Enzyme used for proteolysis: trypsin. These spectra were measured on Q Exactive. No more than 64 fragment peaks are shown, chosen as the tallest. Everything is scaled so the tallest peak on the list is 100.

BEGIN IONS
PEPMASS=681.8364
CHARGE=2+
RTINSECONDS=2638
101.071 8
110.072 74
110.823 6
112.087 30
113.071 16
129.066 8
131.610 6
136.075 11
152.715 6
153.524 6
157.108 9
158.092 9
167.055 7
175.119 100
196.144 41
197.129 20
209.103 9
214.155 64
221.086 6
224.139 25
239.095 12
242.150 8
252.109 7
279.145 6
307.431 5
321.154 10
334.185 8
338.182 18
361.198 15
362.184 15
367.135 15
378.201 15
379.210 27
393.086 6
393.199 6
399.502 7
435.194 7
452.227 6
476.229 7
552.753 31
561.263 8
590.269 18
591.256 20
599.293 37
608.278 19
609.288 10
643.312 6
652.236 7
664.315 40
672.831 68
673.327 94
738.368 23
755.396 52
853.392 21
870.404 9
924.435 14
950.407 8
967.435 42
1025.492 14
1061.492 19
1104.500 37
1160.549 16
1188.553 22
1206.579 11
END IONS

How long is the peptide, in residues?
Residue count: 10.

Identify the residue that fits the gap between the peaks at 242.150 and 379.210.
The spacing comes out at 137.060. That corresponds to histidine (H), residue mass 137.059.

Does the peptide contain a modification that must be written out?
No modifications to list.

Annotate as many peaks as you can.
175.119 [y1], 338.182 [y2], 452.227 [y3], 599.293 [y4], 755.396 [y5], 378.201 [y5++], 561.263 [y8++], 242.150 [b2], 379.210 [b3], 608.278 [b5], 1025.492 [b8], 1188.553 [b9], 157.108 [y1-H2O], 158.092 [y1-NH3], 321.154 [y2-NH3], 435.194 [y3-NH3], 738.368 [y5-NH3], 853.392 [y6-NH3], 967.435 [y7-NH3], 1104.500 [y8-NH3], 552.753 [y8-NH3++], 609.288 [y9-NH3++], 224.139 [b2-H2O], 361.198 [b3-H2O], 362.184 [b3-NH3], 476.229 [b4-NH3], 590.269 [b5-H2O], 591.256 [b5-NH3], 101.071 [a1], 214.155 [a2], 672.831 [parent-H2O++], 673.327 [parent-NH3++], 252.109 [internal-HN], 367.135 [internal-HND], 110.072 [Imm-H], 112.087 [Imm-R-NH3], 136.075 [Imm-Y]

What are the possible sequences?
QIHNDRFNYR, high